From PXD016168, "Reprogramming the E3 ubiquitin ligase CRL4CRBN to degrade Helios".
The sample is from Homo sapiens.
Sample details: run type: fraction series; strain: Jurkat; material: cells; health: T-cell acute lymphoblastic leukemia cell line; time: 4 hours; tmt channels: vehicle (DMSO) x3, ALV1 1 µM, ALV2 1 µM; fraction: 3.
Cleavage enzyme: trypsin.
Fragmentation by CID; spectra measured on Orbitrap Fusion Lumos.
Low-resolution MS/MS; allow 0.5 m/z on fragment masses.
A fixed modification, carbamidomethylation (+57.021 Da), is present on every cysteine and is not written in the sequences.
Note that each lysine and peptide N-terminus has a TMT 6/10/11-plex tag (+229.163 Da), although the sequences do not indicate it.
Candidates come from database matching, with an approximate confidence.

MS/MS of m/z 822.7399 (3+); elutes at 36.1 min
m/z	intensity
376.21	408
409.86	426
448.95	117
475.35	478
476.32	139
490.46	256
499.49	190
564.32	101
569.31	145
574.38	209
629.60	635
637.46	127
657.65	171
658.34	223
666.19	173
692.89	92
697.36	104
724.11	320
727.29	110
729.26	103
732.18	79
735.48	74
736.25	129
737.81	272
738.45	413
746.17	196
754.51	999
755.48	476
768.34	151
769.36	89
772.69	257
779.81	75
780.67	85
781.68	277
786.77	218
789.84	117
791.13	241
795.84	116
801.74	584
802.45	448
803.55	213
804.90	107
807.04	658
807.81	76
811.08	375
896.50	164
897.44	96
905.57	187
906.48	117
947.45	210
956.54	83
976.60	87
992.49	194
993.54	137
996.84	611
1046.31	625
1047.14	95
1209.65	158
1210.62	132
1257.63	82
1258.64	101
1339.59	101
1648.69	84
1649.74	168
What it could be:
#1 AMHQAQTMEGCSSPM[+15.9949]VVK (very high)
PTMs: oxidation on M15 | Elemental formula: C96[13C]8H174N26[15N]2O32S4 | Calculated monoisotopic mass: 2465.1941 Da | Intensity explained: 44% | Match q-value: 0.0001 | Protein: CUGBP Elav-like family member 1 (CELF1, Q92879) | Location: 167-184 | Organism: Homo sapiens | Precursor neutral mass: 2465.198 Da | Order not fixed by the main ion series: A1-H3, M8-E9, P14-M15
Marked peaks: 376.21: y1, 475.35: y2, 574.38: y3, 409.86: y5++, 905.57: y6, 992.49: y7, 1209.65: y9, 735.48: y11++, 569.31: b3, 697.36: b4, 768.34: b5, 896.50: b6, 448.95: b6++, 499.49: b7++, 1257.63: b9, 629.60: b9++, 657.65: b10++, 737.81: b11++, 781.68: b12++, 1648.69: b13, 996.84: b16++, 1046.31: b17++, 476.32: y2 13C, 769.36: b5 13C, 897.44: b6 13C, 906.48: y6 13C, 993.54: y7 13C, 1210.62: y9 13C